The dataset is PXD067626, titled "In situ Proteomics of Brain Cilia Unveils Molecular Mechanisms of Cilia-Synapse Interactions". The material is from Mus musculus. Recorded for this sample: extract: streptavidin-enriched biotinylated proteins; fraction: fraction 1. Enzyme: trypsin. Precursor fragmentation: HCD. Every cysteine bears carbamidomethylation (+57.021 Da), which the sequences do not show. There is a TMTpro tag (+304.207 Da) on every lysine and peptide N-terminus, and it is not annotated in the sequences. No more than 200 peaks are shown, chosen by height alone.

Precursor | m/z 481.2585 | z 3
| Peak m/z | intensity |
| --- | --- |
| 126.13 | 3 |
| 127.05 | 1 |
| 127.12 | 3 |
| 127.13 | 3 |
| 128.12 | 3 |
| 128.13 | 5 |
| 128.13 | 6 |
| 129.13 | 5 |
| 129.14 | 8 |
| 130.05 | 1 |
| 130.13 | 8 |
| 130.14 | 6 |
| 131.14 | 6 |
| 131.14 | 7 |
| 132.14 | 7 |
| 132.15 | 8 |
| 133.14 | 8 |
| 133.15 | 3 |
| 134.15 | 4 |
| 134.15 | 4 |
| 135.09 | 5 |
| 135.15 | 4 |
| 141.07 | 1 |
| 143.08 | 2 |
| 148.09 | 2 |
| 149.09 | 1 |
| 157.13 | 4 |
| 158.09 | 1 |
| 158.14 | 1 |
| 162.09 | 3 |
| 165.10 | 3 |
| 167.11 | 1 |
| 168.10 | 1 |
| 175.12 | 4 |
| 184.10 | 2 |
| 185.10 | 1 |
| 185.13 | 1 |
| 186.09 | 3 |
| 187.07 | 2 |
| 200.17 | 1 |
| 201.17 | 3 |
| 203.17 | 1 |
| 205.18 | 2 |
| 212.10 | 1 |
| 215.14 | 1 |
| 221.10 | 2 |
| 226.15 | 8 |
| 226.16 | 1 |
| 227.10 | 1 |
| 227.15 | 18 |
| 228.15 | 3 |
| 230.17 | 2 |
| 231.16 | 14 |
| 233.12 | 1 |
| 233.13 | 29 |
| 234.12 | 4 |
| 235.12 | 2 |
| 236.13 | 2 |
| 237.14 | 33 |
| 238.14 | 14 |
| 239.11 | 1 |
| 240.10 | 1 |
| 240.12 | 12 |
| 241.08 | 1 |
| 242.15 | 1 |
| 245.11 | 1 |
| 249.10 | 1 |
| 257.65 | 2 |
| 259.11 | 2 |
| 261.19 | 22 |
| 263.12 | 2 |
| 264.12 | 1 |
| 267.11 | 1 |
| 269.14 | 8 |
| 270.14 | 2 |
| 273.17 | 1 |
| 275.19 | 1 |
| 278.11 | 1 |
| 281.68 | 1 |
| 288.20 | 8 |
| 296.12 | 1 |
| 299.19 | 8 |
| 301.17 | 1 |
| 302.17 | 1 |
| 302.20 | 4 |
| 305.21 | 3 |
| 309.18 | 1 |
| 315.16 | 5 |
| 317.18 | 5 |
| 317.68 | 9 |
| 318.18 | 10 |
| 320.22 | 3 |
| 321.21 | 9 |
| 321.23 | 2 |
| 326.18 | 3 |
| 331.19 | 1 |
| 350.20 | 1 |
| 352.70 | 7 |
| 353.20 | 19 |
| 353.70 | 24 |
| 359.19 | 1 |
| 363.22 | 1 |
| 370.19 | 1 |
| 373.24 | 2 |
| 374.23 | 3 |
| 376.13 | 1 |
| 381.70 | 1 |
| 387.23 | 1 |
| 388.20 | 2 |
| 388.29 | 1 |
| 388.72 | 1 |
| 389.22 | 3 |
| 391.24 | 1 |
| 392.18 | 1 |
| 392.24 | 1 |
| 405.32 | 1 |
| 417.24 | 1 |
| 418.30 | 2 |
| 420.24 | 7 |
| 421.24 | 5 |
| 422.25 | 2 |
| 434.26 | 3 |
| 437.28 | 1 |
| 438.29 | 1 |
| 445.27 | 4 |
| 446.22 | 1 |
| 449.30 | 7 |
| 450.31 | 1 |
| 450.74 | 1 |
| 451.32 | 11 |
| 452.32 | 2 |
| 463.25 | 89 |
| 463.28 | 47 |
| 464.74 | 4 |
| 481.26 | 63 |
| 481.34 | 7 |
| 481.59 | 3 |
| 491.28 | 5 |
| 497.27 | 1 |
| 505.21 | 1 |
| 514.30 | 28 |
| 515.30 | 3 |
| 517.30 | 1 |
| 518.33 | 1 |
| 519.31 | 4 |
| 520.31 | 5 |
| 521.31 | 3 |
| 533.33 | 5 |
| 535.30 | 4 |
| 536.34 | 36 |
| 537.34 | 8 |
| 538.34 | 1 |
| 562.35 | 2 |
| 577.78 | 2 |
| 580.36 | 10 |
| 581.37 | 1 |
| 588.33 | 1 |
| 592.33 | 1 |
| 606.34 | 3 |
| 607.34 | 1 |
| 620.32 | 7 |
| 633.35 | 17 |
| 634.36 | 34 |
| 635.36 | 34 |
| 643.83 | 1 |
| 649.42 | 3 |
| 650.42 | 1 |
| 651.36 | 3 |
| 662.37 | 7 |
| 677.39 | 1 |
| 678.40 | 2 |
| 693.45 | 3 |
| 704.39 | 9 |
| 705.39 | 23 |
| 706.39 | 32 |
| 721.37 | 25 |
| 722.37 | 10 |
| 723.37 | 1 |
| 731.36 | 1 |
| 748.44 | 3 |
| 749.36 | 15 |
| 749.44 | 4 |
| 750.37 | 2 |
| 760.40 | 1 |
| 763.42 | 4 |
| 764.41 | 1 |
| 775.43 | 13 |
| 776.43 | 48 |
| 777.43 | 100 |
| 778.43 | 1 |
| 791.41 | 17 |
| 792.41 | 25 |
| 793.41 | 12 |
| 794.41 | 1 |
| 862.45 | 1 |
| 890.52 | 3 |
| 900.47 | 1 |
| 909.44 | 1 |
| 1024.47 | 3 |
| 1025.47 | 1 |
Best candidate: LDEEHPELR, probability 0.90
PTMs: only the fixed ones; Chemical formula: C56[13C]7H101N15[15N]2O21; Share of listed intensity explained: 17%; Cleavages seen: 8 of 8; Organism: Mus musculus; Observed mass: 1440.754 Da
Ions assigned:
| m/z | ion |
|---|---|
| 175.12 | y1+ |
| 288.20 | y2+ |
| 417.24 | y3+ |
| 514.30 | y4+ |
| 257.65 | y4++ |
| 651.36 | y5+ |
| 326.18 | y5++ |
| 909.44 | y7+ |
| 1024.47 | y8+ |
| 418.30 | b1+ |
| 533.33 | b2+ |
| 662.37 | b3+ |
| 791.41 | b4+ |
| 464.74 | b5++ |
| 577.78 | b7++ |
| 158.09 | y1-NH3+ |
| 497.27 | y4-NH3+ |
| 633.35 | y5-H2O+ |
| 317.18 | y5-H2O++ |
| 381.70 | y6-H2O++ |
| 446.22 | y7-H2O++ |
| 763.42 | a4+ |
| 305.21 | whole tag |
| 126.13 | reporter ion |
| 127.12 | reporter ion |
| 127.13 | reporter ion |
| 128.13 | reporter ion |
| 128.13 | reporter ion |
| 129.13 | reporter ion |
| 129.14 | reporter ion |
| 130.13 | reporter ion |
| 130.14 | reporter ion |
| 131.14 | reporter ion |
| 131.14 | reporter ion |
| 132.14 | reporter ion |
| 132.15 | reporter ion |
| 133.14 | reporter ion |
| 133.15 | reporter ion |
| 134.15 | reporter ion |
| 134.15 | reporter ion |
| 135.15 | reporter ion |
| 515.30 | y4+ isotope |
| 764.41 | a4+ isotope |
| 1025.47 | y8+ isotope |
Another precursor seems to contribute: DAEELEK [z=3] - y1+ 451.32, b2+ 491.28, y2+ 580.36, b3+ 620.32, y3+ 693.45, b4+ 749.36, b5+ 862.45